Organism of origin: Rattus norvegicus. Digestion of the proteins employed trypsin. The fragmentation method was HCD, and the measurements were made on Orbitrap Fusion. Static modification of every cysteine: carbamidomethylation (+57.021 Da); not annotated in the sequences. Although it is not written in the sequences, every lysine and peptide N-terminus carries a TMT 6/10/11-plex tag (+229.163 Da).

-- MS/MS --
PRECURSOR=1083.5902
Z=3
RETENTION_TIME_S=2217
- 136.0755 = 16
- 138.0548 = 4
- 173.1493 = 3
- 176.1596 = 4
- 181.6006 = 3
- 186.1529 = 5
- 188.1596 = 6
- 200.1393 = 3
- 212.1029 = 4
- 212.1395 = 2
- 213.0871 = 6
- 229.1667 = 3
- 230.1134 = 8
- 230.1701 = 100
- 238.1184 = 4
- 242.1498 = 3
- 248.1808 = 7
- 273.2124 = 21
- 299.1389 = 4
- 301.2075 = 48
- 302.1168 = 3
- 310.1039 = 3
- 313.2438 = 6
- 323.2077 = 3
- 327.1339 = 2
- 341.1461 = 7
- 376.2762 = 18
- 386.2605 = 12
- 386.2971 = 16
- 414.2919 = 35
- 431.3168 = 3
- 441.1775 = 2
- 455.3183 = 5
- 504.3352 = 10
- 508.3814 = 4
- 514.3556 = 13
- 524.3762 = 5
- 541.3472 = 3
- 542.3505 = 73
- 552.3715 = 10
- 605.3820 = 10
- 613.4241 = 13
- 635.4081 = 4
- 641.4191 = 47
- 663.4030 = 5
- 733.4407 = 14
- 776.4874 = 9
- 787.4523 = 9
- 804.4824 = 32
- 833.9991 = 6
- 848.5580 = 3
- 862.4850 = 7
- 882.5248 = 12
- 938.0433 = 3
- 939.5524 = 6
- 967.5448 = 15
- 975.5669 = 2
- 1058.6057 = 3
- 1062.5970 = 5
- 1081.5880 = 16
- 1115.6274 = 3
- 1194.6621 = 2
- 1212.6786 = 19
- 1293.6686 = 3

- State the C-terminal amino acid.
  The residue is lysine (K).

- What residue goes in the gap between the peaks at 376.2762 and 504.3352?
  Measured gap 128.0590 versus residue mass 128.0586: a match to glutamine (Q).

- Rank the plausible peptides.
  AIQVYYNPDQPPKPGM[Oxidation]IEGATQK
Certainty: confident, 99%
Close rivals: n/a

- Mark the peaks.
  136.0755: imm(Y) | 212.1029: int. NP | 213.0871: int. PD | 230.1134: int. TQ | 230.1701: whole tag | 242.1498: int. IQ | 273.2124: a1 | 299.1389: int. YY-CO | 301.2075: b1 | 302.1168: int. PGM[Oxidation] | 327.1339: int. YY | 341.1461: int. PDQ | 376.2762: y1 | 386.2971: a2 | 414.2919: b2 | 441.1775: int. YYN | 455.3183: int. PK | 504.3352: y2 | 514.3556: a3 | 542.3505: b3 | 552.3715: int. PPK | 605.3820: y3 | 613.4241: a4 | 641.4191: b4 | 733.4407: y5 | 776.4874: a5 | 787.4523: b5-NH3 | 804.4824: b5 | 862.4850: y6 | 939.5524: a6 | 967.5448: b6 | 975.5669: y7 | 1058.6057: y8-CH4SO | 1081.5880: b7 | 1115.6274: y9-CH4SO | 1212.6786: y10-CH4SO | 1293.6686: b9

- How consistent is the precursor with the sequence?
  By calculation the m/z is 1083.5913, which means an error of -1.0 ppm.

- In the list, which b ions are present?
  b1, b2, b3, b4, b5, b6, b7 and b9.